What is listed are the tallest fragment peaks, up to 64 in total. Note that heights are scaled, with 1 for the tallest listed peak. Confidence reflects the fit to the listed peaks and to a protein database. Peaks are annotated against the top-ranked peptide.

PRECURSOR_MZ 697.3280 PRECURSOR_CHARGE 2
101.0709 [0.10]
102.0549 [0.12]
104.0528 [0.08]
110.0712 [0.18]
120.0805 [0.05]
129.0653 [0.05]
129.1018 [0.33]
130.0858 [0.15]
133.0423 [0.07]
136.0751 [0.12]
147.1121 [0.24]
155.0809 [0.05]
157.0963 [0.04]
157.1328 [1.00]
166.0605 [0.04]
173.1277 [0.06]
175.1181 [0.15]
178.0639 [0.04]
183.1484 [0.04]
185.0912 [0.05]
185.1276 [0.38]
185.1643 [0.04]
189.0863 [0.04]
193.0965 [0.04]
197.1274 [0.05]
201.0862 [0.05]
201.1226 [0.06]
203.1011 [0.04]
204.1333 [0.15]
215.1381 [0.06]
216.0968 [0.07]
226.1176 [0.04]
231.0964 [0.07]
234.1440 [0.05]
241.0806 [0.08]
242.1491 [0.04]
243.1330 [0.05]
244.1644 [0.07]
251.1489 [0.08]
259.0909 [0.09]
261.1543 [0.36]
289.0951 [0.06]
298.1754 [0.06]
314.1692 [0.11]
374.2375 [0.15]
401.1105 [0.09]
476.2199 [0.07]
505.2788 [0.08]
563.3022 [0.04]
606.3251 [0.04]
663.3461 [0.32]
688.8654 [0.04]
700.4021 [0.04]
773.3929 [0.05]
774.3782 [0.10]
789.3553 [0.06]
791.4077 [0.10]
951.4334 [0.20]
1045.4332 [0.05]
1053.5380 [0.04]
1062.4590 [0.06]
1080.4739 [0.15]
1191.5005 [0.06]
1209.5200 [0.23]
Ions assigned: 101.0709 [Q immonium], 102.0549 [E immonium], 104.0528 [M immonium], 129.1018 [y1-H2O], 130.0858 [y1-NH3], 133.0423 [C(cam) immonium], 147.1121 [y1], 157.1328 [a2], 185.1276 [b2], 204.1333 [y2], 215.1381 [int. IE-CO], 231.0964 [int. EE-CO], 241.0806 [int. EE-H2O], 243.1330 [int. IE], 259.0909 [int. EE], 261.1543 [y3], 289.0951 [int. C[Carbamidomethyl]Q], 314.1692 [b3], 374.2375 [y4], 476.2199 [y9^2], 505.2788 [y5], 606.3251 [y6], 663.3461 [y7], 773.3929 [y8-H2O], 774.3782 [y8-NH3], 791.4077 [y8], 951.4334 [y9], 1062.4590 [y10-H2O], 1080.4739 [y10], 1191.5005 [y11-H2O], 1209.5200 [y11]
Match: AIEEC[Carbamidomethyl]QGTMLGGK
Conf.: confident
PTMs: carbamidomethylation on C5
Molecular formula: C56H96N16O21S2
Precursor mass error: +2.7 ppm
Protein: tRNA selenocysteine-associated protein 1 (trnau1apb, A0A671VWB6)
Residues: 155-167
Protein's organism: Sparus aurata

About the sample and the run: Material from Sparus aurata was analysed. Digestion was done with trypsin. The instrument used was Q Exactive.